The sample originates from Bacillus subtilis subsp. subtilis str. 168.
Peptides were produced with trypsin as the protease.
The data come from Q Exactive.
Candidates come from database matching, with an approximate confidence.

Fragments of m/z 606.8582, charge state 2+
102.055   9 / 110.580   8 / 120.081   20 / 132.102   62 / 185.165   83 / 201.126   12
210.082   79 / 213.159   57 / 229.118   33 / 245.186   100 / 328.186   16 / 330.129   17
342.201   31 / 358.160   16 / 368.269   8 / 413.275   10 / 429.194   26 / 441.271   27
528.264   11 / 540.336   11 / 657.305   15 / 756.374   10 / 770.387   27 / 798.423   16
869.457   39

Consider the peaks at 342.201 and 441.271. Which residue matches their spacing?
The match is valine (V): gap 99.070, residue mass 99.068.

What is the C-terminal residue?
L/I = leucine or isoleucine.

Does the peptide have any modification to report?
No modifications to list.

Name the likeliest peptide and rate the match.
1. LVEVVEEAVII 0.99

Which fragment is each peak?
- 102.06: immonium E
- 132.10: y1
- 185.17: a2
- 213.16: b2
- 229.12: VE internal
- 245.19: y2
- 328.19: VEV internal
- 330.13: EEA internal
- 342.20: b3
- 358.16: VEE internal
- 413.28: a4
- 429.19: VEEA internal
- 441.27: b4
- 540.34: b5
- 798.42: b7
- 869.46: b8

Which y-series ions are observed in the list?
y1 and y2.

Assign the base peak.
That peak, m/z 245.186, is y2: the last 2 residues (II), charge 1+.

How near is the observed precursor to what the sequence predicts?
Using the theoretical m/z of 606.8579, one obtains an error of +0.4 ppm.